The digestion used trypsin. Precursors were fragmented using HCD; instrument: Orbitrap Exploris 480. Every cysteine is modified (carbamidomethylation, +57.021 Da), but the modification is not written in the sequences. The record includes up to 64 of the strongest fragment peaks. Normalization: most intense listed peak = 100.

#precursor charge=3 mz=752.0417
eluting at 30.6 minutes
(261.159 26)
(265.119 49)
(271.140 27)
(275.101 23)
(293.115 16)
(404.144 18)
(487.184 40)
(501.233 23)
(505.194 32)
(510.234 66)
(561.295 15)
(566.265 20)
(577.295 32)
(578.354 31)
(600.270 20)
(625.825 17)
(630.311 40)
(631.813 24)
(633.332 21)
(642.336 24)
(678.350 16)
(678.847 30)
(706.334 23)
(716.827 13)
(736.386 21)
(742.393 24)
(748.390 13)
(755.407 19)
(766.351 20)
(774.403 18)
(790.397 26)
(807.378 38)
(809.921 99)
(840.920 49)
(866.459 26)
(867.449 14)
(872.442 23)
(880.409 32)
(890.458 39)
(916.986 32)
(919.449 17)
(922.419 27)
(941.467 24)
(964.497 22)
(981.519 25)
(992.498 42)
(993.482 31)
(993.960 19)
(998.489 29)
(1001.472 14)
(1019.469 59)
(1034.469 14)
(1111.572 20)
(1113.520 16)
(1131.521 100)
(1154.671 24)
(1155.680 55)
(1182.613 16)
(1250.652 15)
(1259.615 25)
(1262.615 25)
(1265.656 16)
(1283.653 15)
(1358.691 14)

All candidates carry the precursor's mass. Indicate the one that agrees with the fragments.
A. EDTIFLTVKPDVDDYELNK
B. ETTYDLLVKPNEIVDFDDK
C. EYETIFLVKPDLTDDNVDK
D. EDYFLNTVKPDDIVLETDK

C, sequence EYETIFLVKPDLTDDNVDK.

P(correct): 0.99
Explained peaks: 1131.521 is y10, 809.921 is y14²⁺, 265.119 is a2, 630.311 is y11²⁺, 505.194 is b4-H2O, 916.986 is y16²⁺, 866.459 is y15²⁺, 981.519 is y17²⁺, 1259.615 is y11, 275.101 is b2-H2O, 736.386 is y13²⁺, 566.265 is y10²⁺, 404.144 is b3-H2O, 919.449 is y8, 293.115 is b2, 1113.520 is y10-H2O, 1358.691 is y12, 1034.469 is y9